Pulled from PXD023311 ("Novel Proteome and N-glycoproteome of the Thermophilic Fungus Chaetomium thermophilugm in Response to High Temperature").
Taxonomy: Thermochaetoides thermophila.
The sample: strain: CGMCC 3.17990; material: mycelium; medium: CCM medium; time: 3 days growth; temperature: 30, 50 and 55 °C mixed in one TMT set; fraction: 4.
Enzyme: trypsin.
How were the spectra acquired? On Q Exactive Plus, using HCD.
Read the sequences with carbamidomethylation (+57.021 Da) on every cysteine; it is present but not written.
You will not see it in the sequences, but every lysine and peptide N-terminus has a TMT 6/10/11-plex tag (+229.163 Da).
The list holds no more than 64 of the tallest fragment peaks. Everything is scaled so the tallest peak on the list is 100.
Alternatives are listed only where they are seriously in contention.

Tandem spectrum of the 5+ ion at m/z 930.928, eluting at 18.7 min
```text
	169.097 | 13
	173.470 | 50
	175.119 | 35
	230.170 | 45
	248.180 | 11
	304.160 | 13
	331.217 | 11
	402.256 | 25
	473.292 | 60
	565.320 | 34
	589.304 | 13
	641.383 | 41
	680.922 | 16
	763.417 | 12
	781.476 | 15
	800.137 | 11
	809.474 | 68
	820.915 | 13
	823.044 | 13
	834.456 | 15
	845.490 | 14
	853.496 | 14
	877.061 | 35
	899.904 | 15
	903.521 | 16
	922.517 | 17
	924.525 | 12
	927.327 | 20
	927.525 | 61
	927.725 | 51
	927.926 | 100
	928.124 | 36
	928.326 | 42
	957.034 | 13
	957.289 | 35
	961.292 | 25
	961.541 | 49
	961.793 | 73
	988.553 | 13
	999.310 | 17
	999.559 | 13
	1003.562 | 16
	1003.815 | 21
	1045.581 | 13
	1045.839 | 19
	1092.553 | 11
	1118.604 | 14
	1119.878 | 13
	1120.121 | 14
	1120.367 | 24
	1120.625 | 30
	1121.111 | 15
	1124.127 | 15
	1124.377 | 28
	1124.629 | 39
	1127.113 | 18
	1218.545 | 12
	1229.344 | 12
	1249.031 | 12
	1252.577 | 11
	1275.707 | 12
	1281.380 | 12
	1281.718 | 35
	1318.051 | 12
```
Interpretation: TAAPAPAPPKQEAPASPKPASKPAETPAVTLGN[Deamidated]REER - 80%
Observed mass: 4649.604 Da
Explained peaks:
```text
	169.097 | 13 [?]
	173.470 | 50 [?]
	175.119 | 35 [y1]
	230.170 | 45 [cleaved tag]
	248.180 | 11 [?]
	304.160 | 13 [y2]
	331.217 | 11 [b1]
	402.256 | 25 [b2]
	473.292 | 60 [b3]
	565.320 | 34 [?]
	589.304 | 13 [y4]
	641.383 | 41 [b5]
	680.922 | 16 [b10²⁺]
	763.417 | 12 [?]
	781.476 | 15 [a7]
	800.137 | 11 [b18³⁺]
	809.474 | 68 [b7]
	820.915 | 13 [y15²⁺]
	823.044 | 13 [?]
	834.456 | 15 [?]
	845.490 | 14 [?]
	853.496 | 14 [?]
	877.061 | 35 [?]
	899.904 | 15 [?]
	903.521 | 16 [?]
	922.517 | 17 [?]
	924.525 | 12 [?]
	927.327 | 20 [prec-H2O⁵⁺]
	927.525 | 61 [prec-NH3⁵⁺]
	927.725 | 51 [prec-NH3⁵⁺ isotope]
	927.926 | 100 [prec-NH3⁵⁺ 2nd isotope]
	928.124 | 36 [prec-NH3⁵⁺ 3rd isotope]
	928.326 | 42 [?]
	957.034 | 13 [?]
	957.289 | 35 [?]
	961.292 | 25 [?]
	961.541 | 49 [?]
	961.793 | 73 [?]
	988.553 | 13 [?]
	999.310 | 17 [?]
	999.559 | 13 [y16²⁺]
	1003.562 | 16 [b9]
	1003.815 | 21 [?]
	1045.581 | 13 [?]
	1045.839 | 19 [?]
	1092.553 | 11 [?]
	1118.604 | 14 [y19-NH3²⁺]
	1119.878 | 13 [?]
	1120.121 | 14 [?]
	1120.367 | 24 [?]
	1120.625 | 30 [?]
	1121.111 | 15 [?]
	1124.127 | 15 [?]
	1124.377 | 28 [?]
	1124.629 | 39 [?]
	1127.113 | 18 [y19²⁺]
	1218.545 | 12 [?]
	1229.344 | 12 [?]
	1249.031 | 12 [y29³⁺]
	1252.577 | 11 [?]
	1275.707 | 12 [?]
	1281.380 | 12 [y30³⁺]
	1281.718 | 35 [y30³⁺ isotope]
	1318.051 | 12 [?]
```